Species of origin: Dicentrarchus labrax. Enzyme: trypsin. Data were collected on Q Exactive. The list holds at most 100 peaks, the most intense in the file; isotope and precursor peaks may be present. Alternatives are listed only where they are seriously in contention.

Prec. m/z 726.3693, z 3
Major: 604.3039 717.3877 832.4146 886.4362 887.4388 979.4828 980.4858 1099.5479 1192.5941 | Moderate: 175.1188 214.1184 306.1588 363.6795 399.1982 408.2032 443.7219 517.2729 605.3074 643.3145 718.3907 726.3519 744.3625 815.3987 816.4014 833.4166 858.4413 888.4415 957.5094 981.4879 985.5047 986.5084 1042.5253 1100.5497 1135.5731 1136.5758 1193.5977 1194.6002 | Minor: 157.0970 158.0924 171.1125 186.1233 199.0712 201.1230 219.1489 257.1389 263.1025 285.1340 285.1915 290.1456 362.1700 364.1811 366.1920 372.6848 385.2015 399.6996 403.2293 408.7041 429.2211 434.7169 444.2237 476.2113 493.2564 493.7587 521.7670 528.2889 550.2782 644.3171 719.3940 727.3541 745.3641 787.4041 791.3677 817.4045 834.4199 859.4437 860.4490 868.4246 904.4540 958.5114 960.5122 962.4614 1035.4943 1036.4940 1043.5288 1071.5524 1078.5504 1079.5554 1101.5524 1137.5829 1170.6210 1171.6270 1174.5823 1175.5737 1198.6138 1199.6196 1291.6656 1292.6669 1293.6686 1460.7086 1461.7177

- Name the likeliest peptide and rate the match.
  RGTGGVDTAAVGGVFDISNLDR (0.99)

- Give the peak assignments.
  y1 +R = 175.12 | y2 +D = 290.15 | y3 +L = 403.23 | y4 +N = 517.27 | y5 +S = 604.30 | y6 +I = 717.39 | y7 +D = 832.41 | y8 +F = 979.48 | y9 +V = 1078.55 | y10 +G = 1135.57 | y11 +G = 1192.59 | y12 +V = 1291.67 | b3^2 +RGT = 158.09 | b5 +GG = 429.22 | b6 +V = 528.29 | b7 +D = 643.31 | b8 +T = 744.36 | b8^2 = 372.68 | b9 +A = 815.40 | b9^2 = 408.20 | b10 +A = 886.44 | b10^2 = 443.72 | b11 +V = 985.50 | b11^2 = 493.26 | b12 +G = 1042.53 | b12^2 = 521.77 | b13 +G = 1099.55 | b13^2 = 550.28 | b14 +V = 1198.61 | b16 +FD = 1460.71 | b17^2 +I = 787.40 | y8-NH3 = 962.46 | y11-H2O = 1174.58 | y11-NH3 = 1175.57 | b8-H2O^2 = 363.68 | b9-H2O^2 = 399.20 | b10-H2O = 868.42 | b10-H2O^2 = 434.72 | a10 = 858.44 | a11 = 957.51 | a13 = 1071.55 | a14 = 1170.62 | int. GV = 157.10 | int. AV = 171.11 | int. IS = 201.12 | int. GGV = 214.12 | int. FD = 263.10 | int. VFD = 362.17 | b8-H2O^2 isotope = 364.18 | b9-H2O^2 isotope = 399.70 | b9^2 isotope = 408.70 | b10^2 isotope = 444.22 | b11^2 isotope = 493.76 | y5 isotope = 605.31 | b7 isotope = 644.32 | y6 isotope = 718.39 | y6 2nd isotope = 719.39 | b8 isotope = 745.36 | b9 isotope = 816.40 | b9 2nd isotope = 817.40 | y7 isotope = 833.42 | y7 2nd isotope = 834.42 | a10 isotope = 859.44 | a10 2nd isotope = 860.45 | b10 isotope = 887.44 | b10 2nd isotope = 888.44 | a11 isotope = 958.51 | y8 isotope = 980.49 | y8 2nd isotope = 981.49 | b11 isotope = 986.51 | b12 isotope = 1043.53 | y9 isotope = 1079.56 | b13 isotope = 1100.55 | b13 2nd isotope = 1101.55 | y10 isotope = 1136.58 | y10 2nd isotope = 1137.58 | a14 isotope = 1171.63 | y11 isotope = 1193.60 | y11 2nd isotope = 1194.60 | b14 isotope = 1199.62 | y12 isotope = 1292.67 | y12 2nd isotope = 1293.67 | b16 isotope = 1461.72